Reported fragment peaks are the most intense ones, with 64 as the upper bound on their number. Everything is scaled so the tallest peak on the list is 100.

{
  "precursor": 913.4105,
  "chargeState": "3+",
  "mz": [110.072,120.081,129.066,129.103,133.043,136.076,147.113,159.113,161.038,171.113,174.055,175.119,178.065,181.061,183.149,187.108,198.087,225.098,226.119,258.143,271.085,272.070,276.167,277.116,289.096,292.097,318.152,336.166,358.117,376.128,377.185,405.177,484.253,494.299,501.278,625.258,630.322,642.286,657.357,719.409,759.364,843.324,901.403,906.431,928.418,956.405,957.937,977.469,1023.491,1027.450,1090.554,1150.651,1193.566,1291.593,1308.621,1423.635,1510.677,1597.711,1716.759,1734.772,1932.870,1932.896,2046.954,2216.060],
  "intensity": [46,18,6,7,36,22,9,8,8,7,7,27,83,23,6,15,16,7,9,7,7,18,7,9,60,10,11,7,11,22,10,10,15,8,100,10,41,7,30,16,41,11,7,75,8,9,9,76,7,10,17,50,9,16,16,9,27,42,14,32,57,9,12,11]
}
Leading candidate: C[Carbamidomethyl]QSM[Oxidation]GLLPTHSSDW[Dioxidation]LAFEEPQTR
Match probability: 90%
Mods: carbamidomethylation on C1, oxidation on M4 and dioxidation on W14
Elemental formula: C116H176N32O41S2
Calculated monoisotopic mass: 2737.2112 Da
Error: -0.6 ppm
Share of listed intensity explained: 68%
Residues whose order the peaks leave open: C1-Q2, G5-L6, P8-T9, S12-D13, P20-Q21
Labelled peaks: 175.119 y1, 276.167 y2, 501.278 y4, 630.322 y5, 759.364 y6, 906.431 y7, 977.469 y8, 1090.554 y9, 1308.621 y10, 1510.677 y12, 1597.711 y13, 1734.772 y14, 1932.870 y16, 1023.491 y17++, 2216.060 y19, 289.096 b2, 376.128 b3, 484.253 y4-NH3, 1291.593 y10-NH3, 1716.759 y14-H2O, 957.937 y16-H2O++, 271.085 b2-H2O, 272.070 b2-NH3, 358.117 b3-H2O, 133.043 a1, 171.113 int GL, 225.098 int HS, 226.119 int PQ, 277.116 int FE, 292.097 int SM[Oxidation]G, 336.166 int PTH, 405.177 int SM[Oxidation]GL, 625.258 int PTHSSD, 110.072 Imm-H, 120.081 Imm-F

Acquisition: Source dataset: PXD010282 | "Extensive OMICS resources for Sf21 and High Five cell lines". The study's record names Spodoptera frugiperda and Trichoplusia ni. Conditions of this sample: strain: Sf21; material: cells; extract: tryptic peptides, high pH reversed-phase prefractionated; method: MaxQuant Andromeda peak list, HCD FTMS. The proteins underwent trypsin digestion. Note that fragments of known charge are reported as if singly charged.